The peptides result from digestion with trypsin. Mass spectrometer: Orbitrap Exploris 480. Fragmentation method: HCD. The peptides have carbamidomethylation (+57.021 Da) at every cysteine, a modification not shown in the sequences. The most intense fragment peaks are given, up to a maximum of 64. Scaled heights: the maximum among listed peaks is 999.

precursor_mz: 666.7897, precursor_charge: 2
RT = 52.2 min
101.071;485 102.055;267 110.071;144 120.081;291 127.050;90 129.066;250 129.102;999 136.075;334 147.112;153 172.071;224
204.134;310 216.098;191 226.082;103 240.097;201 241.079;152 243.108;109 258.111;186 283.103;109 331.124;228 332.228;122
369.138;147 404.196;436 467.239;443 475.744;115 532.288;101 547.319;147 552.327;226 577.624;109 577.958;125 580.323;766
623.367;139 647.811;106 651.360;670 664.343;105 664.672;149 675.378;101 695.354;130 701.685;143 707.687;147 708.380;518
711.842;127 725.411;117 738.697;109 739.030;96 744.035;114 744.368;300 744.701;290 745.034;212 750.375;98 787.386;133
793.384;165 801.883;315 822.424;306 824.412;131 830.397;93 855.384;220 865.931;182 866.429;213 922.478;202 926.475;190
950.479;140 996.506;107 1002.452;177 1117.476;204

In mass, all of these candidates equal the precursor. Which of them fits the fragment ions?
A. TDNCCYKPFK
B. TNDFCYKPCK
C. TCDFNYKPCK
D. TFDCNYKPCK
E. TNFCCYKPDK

TNDFCYKPCK, listed as B. Compare the matched b and y ions: 3 for A, 9 for B, 4 for C, 4 for D and 3 for E.

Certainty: secure
Marked peaks: 147.112 [y(1)+] | 404.196 [y(3)+] | 532.288 [y(4)+] | 695.354 [y(5)+] | 855.384 [y(6)+] | 1002.452 [y(7)+] | 1117.476 [y(8)+] | 216.098 [b(2)+] | 331.124 [b(3)+] | 129.102 [y(1)-H2O+] | 120.081 [F immonium] | 136.075 [Y immonium]